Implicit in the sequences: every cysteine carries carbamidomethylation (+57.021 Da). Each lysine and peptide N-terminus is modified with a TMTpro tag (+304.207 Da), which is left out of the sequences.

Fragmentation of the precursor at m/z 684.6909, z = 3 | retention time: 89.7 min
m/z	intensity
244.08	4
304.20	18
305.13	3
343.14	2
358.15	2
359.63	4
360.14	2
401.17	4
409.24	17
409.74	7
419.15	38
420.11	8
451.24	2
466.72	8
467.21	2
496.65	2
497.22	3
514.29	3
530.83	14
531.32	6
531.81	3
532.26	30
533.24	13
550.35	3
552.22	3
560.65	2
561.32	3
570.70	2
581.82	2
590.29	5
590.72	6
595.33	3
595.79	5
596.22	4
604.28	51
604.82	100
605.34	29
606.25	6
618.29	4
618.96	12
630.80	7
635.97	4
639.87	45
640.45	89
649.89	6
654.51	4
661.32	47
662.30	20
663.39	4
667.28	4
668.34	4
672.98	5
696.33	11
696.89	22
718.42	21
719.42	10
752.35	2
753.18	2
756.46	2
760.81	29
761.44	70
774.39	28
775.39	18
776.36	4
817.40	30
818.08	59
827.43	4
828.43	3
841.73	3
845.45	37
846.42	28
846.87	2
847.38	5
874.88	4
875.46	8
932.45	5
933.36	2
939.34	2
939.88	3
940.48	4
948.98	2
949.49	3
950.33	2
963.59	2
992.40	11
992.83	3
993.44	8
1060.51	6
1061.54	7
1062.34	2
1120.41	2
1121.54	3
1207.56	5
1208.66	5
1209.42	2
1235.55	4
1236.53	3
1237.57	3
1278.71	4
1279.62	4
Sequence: ENGLVDQFALELDER
Confidence in the match: high
Modified residues: only the fixed ones
Calculated monoisotopic mass: 2051.0496 Da
Precursor mass error: +0.6 ppm
Backbone bonds with an ion: 10 of 14
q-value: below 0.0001
Protein match: Glutamate synthase [NADPH] small chain (KY5_2000c, A0A291Q648)
Precursor neutral mass: 2051.051 Da
Matched peaks:
304.20 y2
401.17 y3-H2O
409.24 b5^2
419.15 y3
420.11 y3 isotope
514.29 y4-H2O
530.83 b7^2
532.26 y4
533.24 y4 isotope
604.82 b8^2
618.29 y10^2
639.87 b9^2
661.32 y5
662.30 y5 isotope
696.33 b10^2
718.42 b4
719.42 b4 isotope
760.81 b11^2
774.39 y6
775.39 y6 isotope
817.40 b5 or b12^2
827.43 y7-H2O
845.45 y7
932.45 b6
933.36 b6 isotope
992.40 y8
1060.51 b7
1207.56 b8
1235.55 y10
1236.53 y10 isotope
1278.71 b9

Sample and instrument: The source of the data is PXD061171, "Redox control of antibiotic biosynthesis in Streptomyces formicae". Sample origin: Streptomyces formicae. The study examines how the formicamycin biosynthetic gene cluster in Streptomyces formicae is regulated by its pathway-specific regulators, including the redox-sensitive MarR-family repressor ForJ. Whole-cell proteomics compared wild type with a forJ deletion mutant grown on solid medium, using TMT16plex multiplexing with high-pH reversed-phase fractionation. Recorded for this sample: material: whole-cell biomass; medium: SFM agar; time: 5 days growth. Enzyme: trypsin. MS2 spectra: CID, acquired on Orbitrap Eclipse. The fragment scans are low resolution (about ±0.5 m/z).